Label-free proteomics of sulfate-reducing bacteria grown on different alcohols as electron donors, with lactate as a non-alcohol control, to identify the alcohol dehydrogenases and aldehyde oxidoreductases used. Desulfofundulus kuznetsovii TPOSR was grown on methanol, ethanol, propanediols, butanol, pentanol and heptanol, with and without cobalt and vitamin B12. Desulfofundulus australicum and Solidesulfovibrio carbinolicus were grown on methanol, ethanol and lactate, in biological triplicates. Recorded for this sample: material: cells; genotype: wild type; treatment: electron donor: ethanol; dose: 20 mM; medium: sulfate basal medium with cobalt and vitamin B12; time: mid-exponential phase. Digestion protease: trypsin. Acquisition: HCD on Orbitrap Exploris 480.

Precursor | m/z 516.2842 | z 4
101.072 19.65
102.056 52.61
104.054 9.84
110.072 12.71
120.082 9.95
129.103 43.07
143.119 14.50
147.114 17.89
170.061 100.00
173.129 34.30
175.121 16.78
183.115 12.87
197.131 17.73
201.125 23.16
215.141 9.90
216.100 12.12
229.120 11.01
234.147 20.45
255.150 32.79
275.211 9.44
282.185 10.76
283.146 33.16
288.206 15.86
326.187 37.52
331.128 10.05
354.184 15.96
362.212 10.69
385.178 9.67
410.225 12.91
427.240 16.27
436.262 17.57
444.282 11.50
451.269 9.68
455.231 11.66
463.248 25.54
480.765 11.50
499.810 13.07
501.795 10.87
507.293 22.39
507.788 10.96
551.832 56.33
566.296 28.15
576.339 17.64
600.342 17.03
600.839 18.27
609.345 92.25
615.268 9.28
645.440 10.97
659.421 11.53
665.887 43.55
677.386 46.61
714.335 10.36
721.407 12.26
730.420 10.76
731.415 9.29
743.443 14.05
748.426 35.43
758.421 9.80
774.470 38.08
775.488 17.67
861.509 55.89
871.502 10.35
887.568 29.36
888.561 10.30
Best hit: VTVSDTEIDSQIEEIKKK
Estimated probability: 99%
Calculated mass: 2061.0841 Da | Matched intensity: 42% | Cleavages seen: 10 of 17 | Protein match: Peptidylprolyl isomerase (C3Y92_09950, A0A4P6I182) | Measured neutral mass: 2061.108 Da
Ions assigned: 147.114 y1, 275.211 y2, 645.440 y5, 774.470 y6, 887.568 y7, 444.282 y7^2, 551.832 y9^2, 609.345 y10^2, 665.887 y11^2, 730.420 y12^2, 201.125 b2, 129.103 y1-18, 499.810 y8-17^2, 600.342 y10-18^2, 600.839 y10-17^2, 721.407 y12-18^2, 183.115 b2-18, 282.185 b3-18, 714.335 b7-18, 173.129 a2, 331.128 internal-DSQ, 101.072 imm. Q, 102.056 imm. E